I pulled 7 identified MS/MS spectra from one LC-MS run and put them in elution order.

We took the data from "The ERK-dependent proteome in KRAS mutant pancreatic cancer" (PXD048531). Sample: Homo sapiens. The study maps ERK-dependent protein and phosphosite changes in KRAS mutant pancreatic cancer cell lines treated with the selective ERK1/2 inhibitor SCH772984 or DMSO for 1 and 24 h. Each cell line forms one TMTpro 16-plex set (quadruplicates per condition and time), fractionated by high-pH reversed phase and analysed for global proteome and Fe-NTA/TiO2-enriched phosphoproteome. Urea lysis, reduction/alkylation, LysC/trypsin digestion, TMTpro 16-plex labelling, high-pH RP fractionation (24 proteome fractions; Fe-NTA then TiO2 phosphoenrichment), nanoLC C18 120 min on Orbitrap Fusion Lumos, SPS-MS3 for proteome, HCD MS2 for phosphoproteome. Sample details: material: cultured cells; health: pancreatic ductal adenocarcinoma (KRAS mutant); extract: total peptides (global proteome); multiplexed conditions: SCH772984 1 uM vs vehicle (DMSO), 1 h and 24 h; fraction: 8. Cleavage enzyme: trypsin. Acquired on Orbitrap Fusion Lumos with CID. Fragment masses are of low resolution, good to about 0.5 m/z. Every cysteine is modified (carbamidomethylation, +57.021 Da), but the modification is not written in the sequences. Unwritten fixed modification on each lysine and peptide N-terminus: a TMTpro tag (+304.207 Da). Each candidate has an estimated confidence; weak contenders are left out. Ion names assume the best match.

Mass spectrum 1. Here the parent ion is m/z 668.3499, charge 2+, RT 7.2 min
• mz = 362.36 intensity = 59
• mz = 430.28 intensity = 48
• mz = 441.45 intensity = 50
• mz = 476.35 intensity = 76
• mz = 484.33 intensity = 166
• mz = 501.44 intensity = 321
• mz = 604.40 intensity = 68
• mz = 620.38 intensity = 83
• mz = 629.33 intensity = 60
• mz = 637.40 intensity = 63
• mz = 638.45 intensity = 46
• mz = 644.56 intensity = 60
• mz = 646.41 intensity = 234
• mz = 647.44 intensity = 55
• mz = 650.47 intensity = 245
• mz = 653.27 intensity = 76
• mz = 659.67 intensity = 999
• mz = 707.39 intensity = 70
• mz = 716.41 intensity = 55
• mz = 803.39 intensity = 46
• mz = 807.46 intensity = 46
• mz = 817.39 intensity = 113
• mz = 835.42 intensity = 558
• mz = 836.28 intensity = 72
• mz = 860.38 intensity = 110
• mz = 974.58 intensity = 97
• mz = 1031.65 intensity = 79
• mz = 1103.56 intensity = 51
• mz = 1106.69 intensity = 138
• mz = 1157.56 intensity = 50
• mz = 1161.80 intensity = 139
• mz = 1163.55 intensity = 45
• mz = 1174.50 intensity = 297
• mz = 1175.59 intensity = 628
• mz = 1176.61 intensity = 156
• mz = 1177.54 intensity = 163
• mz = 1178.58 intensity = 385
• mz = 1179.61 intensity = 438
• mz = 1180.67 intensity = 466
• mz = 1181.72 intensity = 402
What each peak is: 501.44 -> y5, 629.33 -> y6 +Q, 716.41 -> y7 +S, 803.39 -> y8 +S, 860.38 -> y9 +G, 974.58 -> y10 +N, 362.36 -> b1 +G, 476.35 -> b2 +N, 620.38 -> b4 +GS, 707.39 -> b5 +S, 835.42 -> b6 +Q, 1161.80 -> b10, 484.33 -> y5-NH3, 817.39 -> b6-H2O, 807.46 -> a6, 659.67 -> parent-H2O++, 836.28 -> b6 iso1
Putative peptide: GNGSSQPGTAR
P(correct): 99%
Mods: only the fixed ones
Molecular formula: C47[13C]7H91N17[15N]2O20
Calculated mass: 1334.6863 Da
Protein match: Ras-related protein Rab-21 (RAB21, Q9UL25)

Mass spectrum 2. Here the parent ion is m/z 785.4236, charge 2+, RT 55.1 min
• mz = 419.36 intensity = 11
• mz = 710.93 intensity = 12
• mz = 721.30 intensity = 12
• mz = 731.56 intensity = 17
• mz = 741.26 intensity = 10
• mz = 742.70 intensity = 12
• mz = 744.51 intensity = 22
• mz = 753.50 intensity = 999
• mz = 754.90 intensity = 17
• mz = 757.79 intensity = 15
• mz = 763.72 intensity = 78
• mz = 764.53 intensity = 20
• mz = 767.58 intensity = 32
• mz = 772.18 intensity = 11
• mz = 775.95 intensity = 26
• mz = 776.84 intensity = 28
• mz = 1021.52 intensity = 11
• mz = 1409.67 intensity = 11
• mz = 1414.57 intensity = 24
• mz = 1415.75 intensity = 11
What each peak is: 763.72 -> y6, 764.53 -> y6 iso1
Putative peptide: NM(ox)QITILTCR
P(correct): 90%
Mods: oxidation on M2
Molecular formula: C59[13C]7H117N17[15N]2O20S2
Calculated mass: 1568.8339 Da
Protein match: Proteasome assembly chaperone 1 (PSMG1, O95456)

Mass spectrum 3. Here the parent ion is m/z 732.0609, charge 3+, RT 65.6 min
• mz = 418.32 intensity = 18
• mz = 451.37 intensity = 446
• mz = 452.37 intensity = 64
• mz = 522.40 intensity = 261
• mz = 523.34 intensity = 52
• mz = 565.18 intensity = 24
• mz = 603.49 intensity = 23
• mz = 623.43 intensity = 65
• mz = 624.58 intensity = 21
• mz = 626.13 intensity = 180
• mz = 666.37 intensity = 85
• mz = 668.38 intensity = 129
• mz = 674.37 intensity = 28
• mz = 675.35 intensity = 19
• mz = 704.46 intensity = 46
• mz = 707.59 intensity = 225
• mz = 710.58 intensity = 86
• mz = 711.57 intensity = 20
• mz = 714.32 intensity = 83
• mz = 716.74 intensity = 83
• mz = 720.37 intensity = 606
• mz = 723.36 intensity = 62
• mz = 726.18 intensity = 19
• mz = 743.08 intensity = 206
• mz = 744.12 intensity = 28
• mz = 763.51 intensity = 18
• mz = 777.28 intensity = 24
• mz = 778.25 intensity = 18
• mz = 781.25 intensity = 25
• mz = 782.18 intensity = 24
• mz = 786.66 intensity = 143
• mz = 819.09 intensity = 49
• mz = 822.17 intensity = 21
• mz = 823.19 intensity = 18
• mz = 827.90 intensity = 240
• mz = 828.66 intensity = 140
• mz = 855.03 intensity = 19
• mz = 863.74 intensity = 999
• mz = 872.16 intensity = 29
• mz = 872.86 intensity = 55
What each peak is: 451.37 -> y1 +K, 522.40 -> y2 +A, 623.43 -> y3 +T, 710.58 -> y4 +S, 872.16 -> y15++, 723.36 -> b4, 626.13 -> b10++, 707.59 -> b11++ +Y, 743.08 -> b12++ +A, 786.66 -> b13++ +S, 827.90 -> b14-H2O++, 863.74 -> b15-H2O++ or y15-NH3++, 624.58 -> y3 iso1, 711.57 -> y4 iso1
Putative peptide: M(ox)VGDVTGAQAYASTAK
P(correct): 99%
Mods: oxidation on M1
Molecular formula: C82[13C]14H158N20[15N]4O31S
Calculated mass: 2193.1597 Da

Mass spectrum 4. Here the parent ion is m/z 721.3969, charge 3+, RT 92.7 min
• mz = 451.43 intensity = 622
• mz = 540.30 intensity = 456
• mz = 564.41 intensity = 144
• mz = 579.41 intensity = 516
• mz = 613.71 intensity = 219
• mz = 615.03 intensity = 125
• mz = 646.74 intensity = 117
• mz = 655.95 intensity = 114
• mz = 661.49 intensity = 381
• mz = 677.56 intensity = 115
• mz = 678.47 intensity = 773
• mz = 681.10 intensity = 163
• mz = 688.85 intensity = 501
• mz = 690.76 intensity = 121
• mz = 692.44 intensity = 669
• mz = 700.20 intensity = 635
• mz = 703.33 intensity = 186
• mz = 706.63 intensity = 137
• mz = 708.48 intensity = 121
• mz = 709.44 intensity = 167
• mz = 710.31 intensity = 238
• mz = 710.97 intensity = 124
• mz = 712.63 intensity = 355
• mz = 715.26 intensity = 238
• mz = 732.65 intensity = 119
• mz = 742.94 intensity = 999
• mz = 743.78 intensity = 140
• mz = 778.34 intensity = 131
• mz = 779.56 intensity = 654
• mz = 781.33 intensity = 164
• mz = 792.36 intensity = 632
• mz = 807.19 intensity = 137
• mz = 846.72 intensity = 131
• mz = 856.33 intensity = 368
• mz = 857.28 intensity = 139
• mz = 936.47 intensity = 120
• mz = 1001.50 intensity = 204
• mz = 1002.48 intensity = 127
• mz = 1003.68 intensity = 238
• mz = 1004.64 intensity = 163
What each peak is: 451.43 -> y1 +K, 579.41 -> y2 +Q, 678.47 -> y3 +V, 936.47 -> y5 +EE, 692.44 -> y8++ +YHF, 779.56 -> b4, 540.30 -> b6++ +YH, 742.94 -> b9++ +FEE, 792.36 -> b10++ +V, 856.33 -> y11++ or b11++
Putative peptide: FVLDYHFEEVQK
P(correct): 99%
Mods: only the fixed ones
Molecular formula: C90[13C]14H154N18[15N]4O27
Calculated mass: 2161.1705 Da
Protein match: Copine-2 (CPNE2, Q96FN4)

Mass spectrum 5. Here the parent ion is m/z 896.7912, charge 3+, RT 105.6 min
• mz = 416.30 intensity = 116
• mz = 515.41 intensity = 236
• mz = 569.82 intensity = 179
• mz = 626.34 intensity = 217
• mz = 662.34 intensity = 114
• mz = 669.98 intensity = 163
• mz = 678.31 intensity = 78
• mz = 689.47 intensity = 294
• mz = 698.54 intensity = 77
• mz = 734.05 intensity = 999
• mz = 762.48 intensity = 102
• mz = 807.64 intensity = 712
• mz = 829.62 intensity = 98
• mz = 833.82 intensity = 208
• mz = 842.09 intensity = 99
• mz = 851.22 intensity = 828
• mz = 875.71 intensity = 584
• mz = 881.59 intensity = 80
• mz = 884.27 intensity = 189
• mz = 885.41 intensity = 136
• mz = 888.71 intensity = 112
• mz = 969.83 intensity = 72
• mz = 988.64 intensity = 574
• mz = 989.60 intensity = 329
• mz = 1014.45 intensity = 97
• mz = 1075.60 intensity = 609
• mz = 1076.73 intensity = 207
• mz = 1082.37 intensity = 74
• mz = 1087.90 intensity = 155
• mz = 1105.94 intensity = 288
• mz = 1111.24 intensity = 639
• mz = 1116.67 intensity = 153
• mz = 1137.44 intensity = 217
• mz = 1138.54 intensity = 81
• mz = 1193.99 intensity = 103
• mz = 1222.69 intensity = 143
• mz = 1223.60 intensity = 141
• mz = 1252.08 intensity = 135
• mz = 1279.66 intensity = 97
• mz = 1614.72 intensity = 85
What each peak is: 416.30 -> y3 +LQR, 515.41 -> y4 +V, 662.34 -> y5 +F, 988.64 -> y9, 1075.60 -> y10 +S, 1222.69 -> y11 +F, 881.59 -> b5, 569.82 -> b7++ +QE, 626.34 -> b8++ +L, 669.98 -> b9++ +S, 698.54 -> b10++ +G, 734.05 -> b11++ +A, 807.64 -> b12++ +F, 851.22 -> b13++ +S, 1014.45 -> b17++, 1087.90 -> b18++ +F, 1137.44 -> b19++ +V, 1193.99 -> b20++ +L, 842.09 -> b13-H2O++, 989.60 -> y9 iso1, 1076.73 -> y10 iso1
Putative peptide: CLDTSQELSGAFSPSAAFVLQR
P(correct): 90%
Mods: only the fixed ones
Molecular formula: C111[13C]7H187N29[15N]2O38S
Calculated mass: 2687.3550 Da
Protein match: Fibronectin type III domain-containing protein 3B (FNDC3B, Q53EP0)

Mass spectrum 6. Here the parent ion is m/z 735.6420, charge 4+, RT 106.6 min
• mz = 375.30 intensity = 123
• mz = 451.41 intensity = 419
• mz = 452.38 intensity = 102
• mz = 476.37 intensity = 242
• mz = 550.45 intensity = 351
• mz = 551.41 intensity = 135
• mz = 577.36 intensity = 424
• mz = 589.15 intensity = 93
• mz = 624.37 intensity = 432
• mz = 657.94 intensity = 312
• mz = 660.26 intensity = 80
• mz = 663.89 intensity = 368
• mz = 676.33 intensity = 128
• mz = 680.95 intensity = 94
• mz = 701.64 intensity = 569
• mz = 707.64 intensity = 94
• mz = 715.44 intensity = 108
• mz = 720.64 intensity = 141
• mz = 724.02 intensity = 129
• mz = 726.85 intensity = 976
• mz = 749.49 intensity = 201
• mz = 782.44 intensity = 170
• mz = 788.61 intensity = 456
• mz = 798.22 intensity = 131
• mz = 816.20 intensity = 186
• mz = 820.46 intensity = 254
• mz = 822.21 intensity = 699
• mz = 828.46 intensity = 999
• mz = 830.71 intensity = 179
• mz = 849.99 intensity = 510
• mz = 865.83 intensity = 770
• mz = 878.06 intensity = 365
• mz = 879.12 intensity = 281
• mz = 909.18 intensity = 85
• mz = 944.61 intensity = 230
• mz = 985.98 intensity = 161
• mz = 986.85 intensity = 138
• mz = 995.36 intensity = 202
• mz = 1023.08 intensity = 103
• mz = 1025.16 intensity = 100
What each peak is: 375.30 -> y3 +SLR, 476.37 -> y4 +T, 577.36 -> y5 +T, 676.33 -> y6 +V, 820.46 -> y8 +SG, 816.20 -> b12++, 865.83 -> b13++ +V, 909.18 -> b14++ +S, 944.61 -> b15++ +A, 995.36 -> b16++ +T, 715.44 -> y7-H2O
Putative peptide: LTTPTYGDLNHLVSATMSGVTTSLR
P(correct): 90%
Mods: only the fixed ones
Molecular formula: C121[13C]7H212N32[15N]2O42S
Calculated mass: 2938.5395 Da
Protein match: Tubulin beta-6 chain (TUBB6, Q9BUF5)

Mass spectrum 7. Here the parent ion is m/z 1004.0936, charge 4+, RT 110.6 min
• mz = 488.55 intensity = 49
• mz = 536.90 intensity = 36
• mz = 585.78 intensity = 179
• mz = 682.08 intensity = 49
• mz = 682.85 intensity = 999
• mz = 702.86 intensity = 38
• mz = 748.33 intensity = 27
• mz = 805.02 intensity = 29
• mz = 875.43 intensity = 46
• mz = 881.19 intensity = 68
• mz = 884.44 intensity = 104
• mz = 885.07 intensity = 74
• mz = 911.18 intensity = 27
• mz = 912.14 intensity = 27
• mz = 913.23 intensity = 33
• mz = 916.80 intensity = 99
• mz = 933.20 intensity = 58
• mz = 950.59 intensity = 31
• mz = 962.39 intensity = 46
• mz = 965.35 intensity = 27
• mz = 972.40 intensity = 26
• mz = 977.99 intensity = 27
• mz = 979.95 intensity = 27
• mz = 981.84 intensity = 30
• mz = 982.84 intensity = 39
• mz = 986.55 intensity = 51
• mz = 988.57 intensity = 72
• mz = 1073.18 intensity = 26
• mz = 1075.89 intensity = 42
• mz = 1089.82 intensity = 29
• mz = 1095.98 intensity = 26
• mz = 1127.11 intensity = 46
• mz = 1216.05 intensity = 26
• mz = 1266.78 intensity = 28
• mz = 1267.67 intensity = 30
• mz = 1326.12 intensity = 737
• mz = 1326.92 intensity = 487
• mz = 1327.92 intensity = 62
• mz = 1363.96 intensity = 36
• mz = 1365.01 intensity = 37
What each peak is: 536.90 -> y10++, 585.78 -> y11++ +P, 1266.78 -> y12 +P, 1363.96 -> y13 +P, 682.85 -> y13++, 884.44 -> y17++, 933.20 -> y18++ +P, 981.84 -> y19++ +P, 1127.11 -> y22++ +PPP, 881.19 -> b14++, 1326.12 -> b23++, 1365.01 -> y13 iso1
Putative peptide: AVLPPTLPQPASHFPPPPPPPPLPPPPPPLAPVLLR
P(correct): 90%
Mods: only the fixed ones
Molecular formula: C191[13C]7H307N43[15N]2O43
Calculated mass: 4012.3395 Da
Protein match: Proline-rich protein 11 (PRR11, Q96HE9)